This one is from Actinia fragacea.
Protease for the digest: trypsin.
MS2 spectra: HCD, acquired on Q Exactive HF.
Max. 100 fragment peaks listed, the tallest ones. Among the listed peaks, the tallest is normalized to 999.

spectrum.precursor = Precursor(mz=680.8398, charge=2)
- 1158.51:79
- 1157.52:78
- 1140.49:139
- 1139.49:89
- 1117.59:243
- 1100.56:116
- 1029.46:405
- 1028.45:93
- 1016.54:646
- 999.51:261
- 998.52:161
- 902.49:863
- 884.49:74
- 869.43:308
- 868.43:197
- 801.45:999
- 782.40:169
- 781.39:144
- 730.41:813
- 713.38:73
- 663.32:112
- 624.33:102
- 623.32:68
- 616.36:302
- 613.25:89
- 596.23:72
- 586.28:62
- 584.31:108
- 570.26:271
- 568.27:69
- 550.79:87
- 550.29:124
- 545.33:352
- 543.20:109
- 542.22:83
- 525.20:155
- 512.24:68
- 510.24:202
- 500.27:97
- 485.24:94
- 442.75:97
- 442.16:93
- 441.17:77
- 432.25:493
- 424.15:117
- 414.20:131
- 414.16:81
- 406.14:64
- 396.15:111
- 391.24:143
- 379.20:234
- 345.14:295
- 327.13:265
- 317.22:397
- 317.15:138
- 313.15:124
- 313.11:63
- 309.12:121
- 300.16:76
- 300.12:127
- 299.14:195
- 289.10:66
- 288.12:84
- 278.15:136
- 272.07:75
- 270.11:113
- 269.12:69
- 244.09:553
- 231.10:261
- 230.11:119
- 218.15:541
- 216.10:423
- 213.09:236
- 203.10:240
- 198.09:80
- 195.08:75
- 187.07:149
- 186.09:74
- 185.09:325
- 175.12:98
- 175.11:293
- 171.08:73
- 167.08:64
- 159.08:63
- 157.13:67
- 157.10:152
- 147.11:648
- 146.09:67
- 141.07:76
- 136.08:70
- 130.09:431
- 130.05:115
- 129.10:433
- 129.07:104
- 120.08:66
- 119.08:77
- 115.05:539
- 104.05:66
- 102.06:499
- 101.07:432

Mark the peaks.
147.11 y1 +K | 218.15 y2 +A | 317.22 y3 +V | 432.25 y4 +D | 545.33 y5 +L | 616.36 y6 +A | 730.41 y7 +N | 801.45 y8 +A | 902.49 y9 +T | 1016.54 y10 +N | 1117.59 y11 +T | 115.05 b2 +GG | 244.09 b3 +E | 345.14 b4 +T | 129.10 y1-H2O | 130.09 y1-NH3 | 713.38 y7-NH3 | 884.49 y9-H2O | 442.75 y9-H2O++ | 998.52 y10-H2O | 999.51 y10-NH3 | 1100.56 y11-NH3 | 550.29 y11-H2O++ | 550.79 y11-NH3++ | 327.13 b4-H2O | 441.17 b5-H2O | 442.16 b5-NH3 | 542.22 b6-H2O | 543.20 b6-NH3 | 613.25 b7-H2O | 216.10 a3 | 317.15 a4 | 159.08 int GE-CO | 186.09 int AN | 187.07 int GE | 213.09 int ET-H2O | 231.10 int ET | 270.11 int GET-H2O | 288.12 int GET | 300.16 int ALD | 414.20 int NALD | 102.06 immonium E

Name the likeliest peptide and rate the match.
GGETNTANALDVAK
Chance of being right: 0.99
Likely also present: TTQC[+57.0215]SGTIMTMK (2+, m/z 679.81): 203.10 b2 | 278.15 y2 | 379.20 y3 | 510.24 y4 | 623.32 y5 | 781.39 y7 | 868.43 y8 | 1028.45 y9